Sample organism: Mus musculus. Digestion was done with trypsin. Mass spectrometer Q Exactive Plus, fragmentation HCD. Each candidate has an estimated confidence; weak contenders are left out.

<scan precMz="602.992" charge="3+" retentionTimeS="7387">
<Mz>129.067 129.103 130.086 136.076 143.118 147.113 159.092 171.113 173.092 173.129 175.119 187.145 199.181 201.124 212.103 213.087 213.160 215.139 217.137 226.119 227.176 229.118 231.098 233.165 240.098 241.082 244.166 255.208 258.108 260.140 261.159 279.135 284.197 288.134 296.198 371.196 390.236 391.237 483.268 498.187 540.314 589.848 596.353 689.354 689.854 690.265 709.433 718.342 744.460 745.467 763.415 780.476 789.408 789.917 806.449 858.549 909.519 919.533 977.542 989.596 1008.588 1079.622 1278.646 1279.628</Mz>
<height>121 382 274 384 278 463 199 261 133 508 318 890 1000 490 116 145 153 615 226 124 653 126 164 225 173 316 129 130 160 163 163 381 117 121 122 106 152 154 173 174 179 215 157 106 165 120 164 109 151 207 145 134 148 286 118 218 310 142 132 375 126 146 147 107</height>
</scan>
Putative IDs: {"EEEQLVAVEALIHAAGK": "99%"}
Modified residues: none
Intensity explained: 22%
Bonds covered: 9 of 16
Protein: Protein unc-45 homolog A (Unc45a, Q99KD5)
Protein's organism: Mus musculus
Explained peaks: y1+ at 147.113 | y1-H2O+ at 129.103 | b2-H2O+ at 241.082 | y9+ at 909.519 | y1-NH3+ at 130.086 | y12++ at 589.848 | y11++ at 540.314 | b4-H2O+ at 498.187 | y5+ at 483.268 | a2+ at 231.098 | y7+ at 709.433 | y6+ at 596.353 | y11+ at 1079.622 | y8+ at 780.476 | y10+ at 1008.588